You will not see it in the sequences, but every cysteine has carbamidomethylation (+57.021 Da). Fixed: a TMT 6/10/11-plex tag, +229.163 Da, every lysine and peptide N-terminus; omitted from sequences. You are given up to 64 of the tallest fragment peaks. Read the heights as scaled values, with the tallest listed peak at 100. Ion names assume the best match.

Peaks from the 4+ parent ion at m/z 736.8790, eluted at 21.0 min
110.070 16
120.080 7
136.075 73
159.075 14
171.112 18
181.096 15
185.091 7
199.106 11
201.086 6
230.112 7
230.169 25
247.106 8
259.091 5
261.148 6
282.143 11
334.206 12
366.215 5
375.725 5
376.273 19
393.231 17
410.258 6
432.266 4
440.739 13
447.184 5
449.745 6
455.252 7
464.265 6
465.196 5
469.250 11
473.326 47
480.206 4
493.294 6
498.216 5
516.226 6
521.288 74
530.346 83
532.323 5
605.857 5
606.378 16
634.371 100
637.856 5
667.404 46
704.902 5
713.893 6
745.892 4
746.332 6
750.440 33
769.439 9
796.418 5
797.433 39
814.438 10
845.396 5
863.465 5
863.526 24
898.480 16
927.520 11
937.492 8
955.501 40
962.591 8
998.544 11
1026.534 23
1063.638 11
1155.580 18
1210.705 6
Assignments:
376.273 → y1 +K
473.326 → y2 +P
530.346 → y3 +G
667.404 → y4 +H
334.206 → y4^2+
814.438 → y5 +M[Oxidation]
927.520 → y6 +L
464.265 → y6^2+
637.856 → y9^2+ +FTV
745.892 → y11^2+ +SE
796.418 → y12^2+ +T
393.231 → b1 +Y
521.288 → b2 +Q
634.371 → b3 +L
797.433 → b4 +Y
898.480 → b5 +T
955.501 → b6 +G
1026.534 → b7 +A
1155.580 → b8 +E
750.440 → y5-CH4SO
863.526 → y6-CH4SO
432.266 → y6-CH4SO^2+
962.591 → y7-CH4SO
1063.638 → y8-CH4SO
1210.705 → y9-CH4SO
605.857 → y9-CH4SO^2+
713.893 → y11-CH4SO^2+
937.492 → b6-H2O
493.294 → a2
606.378 → a3
769.439 → a4
998.544 → a7
159.075 → int. TG
171.112 → int. PT-CO
181.096 → int. PT-H2O
199.106 → int. PT
201.086 → int. AE
230.112 → int. TGA
465.196 → int. TSEF
516.226 → int. PTTSE
110.070 → immonium H
120.080 → immonium F
136.075 → immonium Y
230.169 → cleaved tag
Best match: YQLYTGAEPTTSEFTVLM[Oxidation]HGPK
Confidence: 99%
Modified residues: oxidation on M18 | Molecular formula: C128[13C]8H208N28[15N]2O40S | Monoisotopic mass: 2943.5094 Da | Intensity explained: 88% | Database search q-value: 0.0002

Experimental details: They suggest casein labelled with tandem mass tags (TMT) and measured in four runs, possibly as a method or standard test. The protease here was trypsin. MS/MS fragmentation: HCD.